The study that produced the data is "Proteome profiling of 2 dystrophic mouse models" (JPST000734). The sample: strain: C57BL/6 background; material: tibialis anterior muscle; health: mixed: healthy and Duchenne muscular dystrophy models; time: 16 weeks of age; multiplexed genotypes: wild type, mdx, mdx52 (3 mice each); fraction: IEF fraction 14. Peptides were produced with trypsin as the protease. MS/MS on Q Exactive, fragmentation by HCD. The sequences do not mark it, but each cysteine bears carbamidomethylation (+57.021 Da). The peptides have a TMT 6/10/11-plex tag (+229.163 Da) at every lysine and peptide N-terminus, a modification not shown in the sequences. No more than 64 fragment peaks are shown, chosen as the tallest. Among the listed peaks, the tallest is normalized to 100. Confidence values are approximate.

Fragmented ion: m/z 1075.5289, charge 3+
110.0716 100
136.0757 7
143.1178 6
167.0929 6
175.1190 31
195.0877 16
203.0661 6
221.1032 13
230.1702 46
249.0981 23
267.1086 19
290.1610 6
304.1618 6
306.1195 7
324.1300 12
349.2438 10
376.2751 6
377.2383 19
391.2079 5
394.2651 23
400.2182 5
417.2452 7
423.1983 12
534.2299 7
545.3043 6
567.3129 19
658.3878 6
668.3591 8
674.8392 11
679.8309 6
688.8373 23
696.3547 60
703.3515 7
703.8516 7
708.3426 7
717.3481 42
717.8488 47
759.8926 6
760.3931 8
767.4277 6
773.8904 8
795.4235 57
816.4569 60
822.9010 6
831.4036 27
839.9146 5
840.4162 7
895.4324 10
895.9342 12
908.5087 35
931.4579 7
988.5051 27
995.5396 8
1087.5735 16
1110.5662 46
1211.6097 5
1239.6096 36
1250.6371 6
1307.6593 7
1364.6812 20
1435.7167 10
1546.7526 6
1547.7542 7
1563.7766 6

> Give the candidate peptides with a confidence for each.
1. FW[Trp->Kynurenin]EVISDEHGIDQAGGYVGDSALQLER, probability 90%

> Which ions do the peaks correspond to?
110.0716 [Imm-H], 136.0757 [Imm-Y], 167.0929 [int. HG-28], 175.1190 [y1], 195.0877 [int. HG], 203.0661 [int. SD], 230.1702 [whole tag], 249.0981 [int. EH-18], 267.1086 [int. EH], 304.1618 [y2], 306.1195 [int. EHG-18], 324.1300 [int. EHG], 349.2438 [a1], 377.2383 [b1], 400.2182 [y3-17], 417.2452 [y3], 423.1983 [int. HGID], 545.3043 [y4], 567.3129 [b2], 658.3878 [y5], 668.3591 [a3], 679.8309 [b9-18^2], 688.8373 [b9^2], 696.3547 [b3], 708.3426 [b10-18^2], 717.3481 [b10^2], 717.8488 [b10^2 13C], 767.4277 [a4], 773.8904 [b11^2], 795.4235 [b4], 816.4569 [y7], 831.4036 [b12^2], 895.4324 [b13^2], 895.9342 [b13^2 13C], 908.5087 [b5], 988.5051 [y9], 995.5396 [b6], 1087.5735 [y10], 1110.5662 [b7], 1211.6097 [a8], 1239.6096 [b8], 1250.6371 [y11], 1307.6593 [y12], 1364.6812 [y13], 1435.7167 [y14], 1563.7766 [y15]

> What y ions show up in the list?
y1, y2, y3, y4, y5, y7, y9, y10, y11, y12, y13, y14 and y15.

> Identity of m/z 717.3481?
What appears at m/z 717.3481 is b10^2, namely the first 10 residues (FWEVISDEHG), charge 2+.

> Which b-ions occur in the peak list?
b1, b2, b3, b4, b5, b6, b7, b8, b9, b10, b11, b12 and b13.